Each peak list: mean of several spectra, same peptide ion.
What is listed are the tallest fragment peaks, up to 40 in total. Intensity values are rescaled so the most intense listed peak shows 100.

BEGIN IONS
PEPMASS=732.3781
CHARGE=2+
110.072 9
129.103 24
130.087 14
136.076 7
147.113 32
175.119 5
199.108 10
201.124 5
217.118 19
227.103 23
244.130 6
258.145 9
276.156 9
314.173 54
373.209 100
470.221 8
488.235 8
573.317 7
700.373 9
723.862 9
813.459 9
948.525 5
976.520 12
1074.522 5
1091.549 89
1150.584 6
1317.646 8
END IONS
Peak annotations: 129.103 (y1-H2O); 130.087 (y1-NH3); 136.076 (immonium Y); 147.113 (y1); 199.108 (PE-CO internal); 201.124 (IS internal); 227.103 (PE internal); 258.145 (y2-H2O); 276.156 (y2); 373.209 (y3); 470.221 (y4-H2O); 488.235 (y4); 700.373 (b6); 723.862 (parent-NH3^2); 813.459 (b7); 948.525 (a8); 976.520 (b8); 1074.522 (b9-NH3); 1091.549 (b9); 1317.646 (b11)
Suggested sequence: NRTISQLYDPEK
Chance of being right: 0.99
Next best: none
Modified residues: none
Calculated mass: 1462.7416 Da
Matched intensity: 79%
Protein match: Methionine--tRNA ligase (metG, P00959)

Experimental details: Taxon: Escherichia coli. Fragmentation was done with HCD.